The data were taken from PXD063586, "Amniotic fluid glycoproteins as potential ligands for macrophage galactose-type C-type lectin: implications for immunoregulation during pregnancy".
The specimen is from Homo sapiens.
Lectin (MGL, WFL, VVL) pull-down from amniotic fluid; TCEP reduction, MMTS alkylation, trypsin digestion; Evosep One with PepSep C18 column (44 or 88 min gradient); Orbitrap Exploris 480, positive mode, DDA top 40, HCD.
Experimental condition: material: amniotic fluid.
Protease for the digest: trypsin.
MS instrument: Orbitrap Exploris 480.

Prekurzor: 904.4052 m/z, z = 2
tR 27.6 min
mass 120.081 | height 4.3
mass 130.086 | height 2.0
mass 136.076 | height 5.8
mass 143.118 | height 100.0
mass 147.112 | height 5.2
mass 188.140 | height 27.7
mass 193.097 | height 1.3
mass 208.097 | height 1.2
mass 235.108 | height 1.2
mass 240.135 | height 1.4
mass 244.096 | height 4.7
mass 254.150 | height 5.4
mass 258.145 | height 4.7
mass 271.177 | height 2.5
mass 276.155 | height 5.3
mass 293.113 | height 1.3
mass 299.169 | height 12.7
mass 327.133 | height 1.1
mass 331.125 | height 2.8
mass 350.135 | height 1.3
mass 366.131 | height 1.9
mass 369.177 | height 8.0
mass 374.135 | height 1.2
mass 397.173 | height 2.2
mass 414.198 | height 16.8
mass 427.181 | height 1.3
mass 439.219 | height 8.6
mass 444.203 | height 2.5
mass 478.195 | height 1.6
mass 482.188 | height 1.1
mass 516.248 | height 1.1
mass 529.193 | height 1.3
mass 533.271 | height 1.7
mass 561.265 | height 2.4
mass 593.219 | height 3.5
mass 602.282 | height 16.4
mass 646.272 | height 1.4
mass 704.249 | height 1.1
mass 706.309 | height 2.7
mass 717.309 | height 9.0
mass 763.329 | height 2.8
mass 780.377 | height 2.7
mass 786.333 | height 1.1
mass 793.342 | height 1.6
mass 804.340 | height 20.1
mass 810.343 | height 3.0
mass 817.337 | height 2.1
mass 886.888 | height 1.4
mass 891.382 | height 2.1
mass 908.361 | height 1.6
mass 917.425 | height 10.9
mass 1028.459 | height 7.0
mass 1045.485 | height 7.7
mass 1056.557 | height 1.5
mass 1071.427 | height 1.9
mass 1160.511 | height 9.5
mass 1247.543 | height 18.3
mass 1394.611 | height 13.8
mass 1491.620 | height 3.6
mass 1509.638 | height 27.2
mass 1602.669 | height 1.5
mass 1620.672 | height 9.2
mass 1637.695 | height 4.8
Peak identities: 120.081 -> immonium F, 130.086 -> y1-NH3+, 136.076 -> immonium Y, 143.118 -> a1+, 147.112 -> y1+, 235.108 -> internal FS, 258.145 -> y2-H2O+, 271.177 -> a2+, 276.155 -> y2+, 293.113 -> internal YE, 299.169 -> b2+, 327.133 -> internal YY, 331.125 -> internal SDQ, 350.135 -> internal DFS, 366.131 -> internal SDY, 397.173 -> b3-NH3+, 414.198 -> b3+, 439.219 -> y3+, 478.195 -> internal QDFS, 529.193 -> internal SDYY, 533.271 -> a4+, 561.265 -> b4+, 602.282 -> y4+, 717.309 -> y5+, 763.329 -> b6+, 786.333 -> y6-H2O+, 804.340 -> y6+, 810.343 -> y13-H2O++, 891.382 -> b7+, 917.425 -> y7+, 1028.459 -> y8-NH3+, 1045.485 -> y8+, 1160.511 -> y9+, 1247.543 -> y10+, 1394.611 -> y11+, 1491.620 -> y12-H2O+, 1509.638 -> y12+, 1620.672 -> y13-NH3+, 1637.695 -> y13+
Candidate: (cam)-LQDFSDQLSDYYEK
Estimated probability: 75%